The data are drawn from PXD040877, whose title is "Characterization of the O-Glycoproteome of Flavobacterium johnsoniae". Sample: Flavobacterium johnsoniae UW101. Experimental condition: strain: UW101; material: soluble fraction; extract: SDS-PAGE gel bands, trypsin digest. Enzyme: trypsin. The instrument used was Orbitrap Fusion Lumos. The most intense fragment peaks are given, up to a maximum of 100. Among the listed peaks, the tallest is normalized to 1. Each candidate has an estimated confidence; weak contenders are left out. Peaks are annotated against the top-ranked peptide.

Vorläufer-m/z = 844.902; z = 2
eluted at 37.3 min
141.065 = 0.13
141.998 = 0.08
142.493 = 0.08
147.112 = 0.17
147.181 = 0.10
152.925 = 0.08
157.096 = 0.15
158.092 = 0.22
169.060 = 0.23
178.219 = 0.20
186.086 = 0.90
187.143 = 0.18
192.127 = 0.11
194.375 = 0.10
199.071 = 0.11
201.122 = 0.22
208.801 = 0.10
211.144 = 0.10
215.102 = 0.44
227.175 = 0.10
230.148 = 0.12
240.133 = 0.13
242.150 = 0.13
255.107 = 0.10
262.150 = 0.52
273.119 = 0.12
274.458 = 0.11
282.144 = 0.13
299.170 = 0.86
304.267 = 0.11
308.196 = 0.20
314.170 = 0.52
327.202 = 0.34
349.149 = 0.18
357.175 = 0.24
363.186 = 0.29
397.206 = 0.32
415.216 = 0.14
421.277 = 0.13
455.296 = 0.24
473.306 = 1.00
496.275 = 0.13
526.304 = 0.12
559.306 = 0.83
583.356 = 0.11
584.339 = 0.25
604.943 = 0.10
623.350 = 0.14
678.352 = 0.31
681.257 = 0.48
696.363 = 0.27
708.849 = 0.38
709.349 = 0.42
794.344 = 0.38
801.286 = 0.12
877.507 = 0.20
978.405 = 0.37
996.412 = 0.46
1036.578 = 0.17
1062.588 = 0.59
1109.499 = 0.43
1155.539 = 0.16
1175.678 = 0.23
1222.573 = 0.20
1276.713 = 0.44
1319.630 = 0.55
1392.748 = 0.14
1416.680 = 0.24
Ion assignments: 158.092 -> a2; 169.060 -> b2-17; 186.086 -> b2; 255.107 -> b3-18; 262.150 -> y2; 273.119 -> b3; 282.144 -> int(SPP); 308.196 -> int(PPL); 421.277 -> int(PPLL); 526.304 -> int(PLLW[+15.9949]); 623.350 -> int(PPLLW[+15.9949]); 681.257 -> y6; 708.849 -> y12^2; 709.349 -> y12^2 M+1; 794.344 -> y7; 978.405 -> y8-18; 996.412 -> y8; 1109.499 -> y9; 1222.573 -> y10; 1319.630 -> y11; 1416.680 -> y12
First choice: GQSPPLLW[+15.9949]IGC[+57.0215]SDSR
Confidence in the match: strong, 90%
Modified residues: oxidation on W8 and carbamidomethylation on C11
Molecular formula: C72H113N21O24S
Calculated mass: 1687.7988 Da
Source protein: Carbonic anhydrase 2 (Fjoh_4763, A5FAL3)
Location: 33-47
Protein's organism: Flavobacterium johnsoniae
Order taken from the database: G1-Q2, G10-D13, S14-R15